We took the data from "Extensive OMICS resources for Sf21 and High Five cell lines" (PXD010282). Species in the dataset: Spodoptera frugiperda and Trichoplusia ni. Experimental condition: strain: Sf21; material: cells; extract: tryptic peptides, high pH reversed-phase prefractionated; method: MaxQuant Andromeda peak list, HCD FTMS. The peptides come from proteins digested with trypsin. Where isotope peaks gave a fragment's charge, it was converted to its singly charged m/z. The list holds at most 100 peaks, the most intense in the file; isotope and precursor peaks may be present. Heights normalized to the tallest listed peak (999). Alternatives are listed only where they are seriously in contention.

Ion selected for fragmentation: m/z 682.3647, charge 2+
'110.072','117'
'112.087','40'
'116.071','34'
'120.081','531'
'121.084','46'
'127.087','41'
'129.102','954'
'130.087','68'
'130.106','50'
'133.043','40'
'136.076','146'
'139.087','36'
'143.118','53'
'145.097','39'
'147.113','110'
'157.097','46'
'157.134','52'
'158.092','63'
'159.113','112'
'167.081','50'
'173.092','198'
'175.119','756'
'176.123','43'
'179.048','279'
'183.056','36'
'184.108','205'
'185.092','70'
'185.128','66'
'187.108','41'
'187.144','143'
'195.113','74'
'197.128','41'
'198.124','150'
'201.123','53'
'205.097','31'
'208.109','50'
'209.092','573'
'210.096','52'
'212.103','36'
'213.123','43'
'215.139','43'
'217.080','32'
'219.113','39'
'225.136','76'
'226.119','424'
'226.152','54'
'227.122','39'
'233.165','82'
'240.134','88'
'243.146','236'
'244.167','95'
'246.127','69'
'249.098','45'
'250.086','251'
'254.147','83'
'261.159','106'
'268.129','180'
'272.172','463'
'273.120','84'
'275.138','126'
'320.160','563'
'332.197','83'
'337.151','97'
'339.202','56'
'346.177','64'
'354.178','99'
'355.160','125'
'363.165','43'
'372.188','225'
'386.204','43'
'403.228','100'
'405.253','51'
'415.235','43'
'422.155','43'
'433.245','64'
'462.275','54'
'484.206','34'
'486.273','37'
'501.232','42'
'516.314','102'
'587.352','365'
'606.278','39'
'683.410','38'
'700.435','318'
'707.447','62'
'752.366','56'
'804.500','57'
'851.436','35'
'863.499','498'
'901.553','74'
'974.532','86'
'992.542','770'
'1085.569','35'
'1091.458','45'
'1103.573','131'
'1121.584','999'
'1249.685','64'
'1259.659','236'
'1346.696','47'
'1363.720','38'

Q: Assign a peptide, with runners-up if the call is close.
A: NKEEYIALLDR (confidence 99%)

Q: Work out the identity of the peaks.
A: y1 at 175.119; y3 at 403.228; y4 at 516.314; y5 at 587.352; y6 at 700.435; y7 at 863.499; y8 at 992.542; y9 at 1121.584; y10 at 1249.685; b2 at 243.146; b3 at 372.188; b4 at 501.232; y1-NH3 at 158.092; y2-NH3 at 273.120; y3-NH3 at 386.204; y8-H2O at 974.532; y9-H2O at 1103.573; b2-H2O at 225.136; b2-NH3 at 226.119; b3-H2O at 354.178; b3-NH3 at 355.160; b4-NH3 at 484.206; p at 1363.720; internal IA-CO at 157.134; internal IA at 185.128; internal EEY at 422.155; Imm-R-NH3 at 112.087; Imm-Y at 136.076; y1 iso1 at 176.123; b2-NH3 iso1 at 227.122

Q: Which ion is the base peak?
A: Peak at m/z 1121.584, assigned y9: the last 9 residues (EEYIALLDR), charge 1+.

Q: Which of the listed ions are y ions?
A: y1, y3, y4, y5, y6, y7, y8, y9 and y10.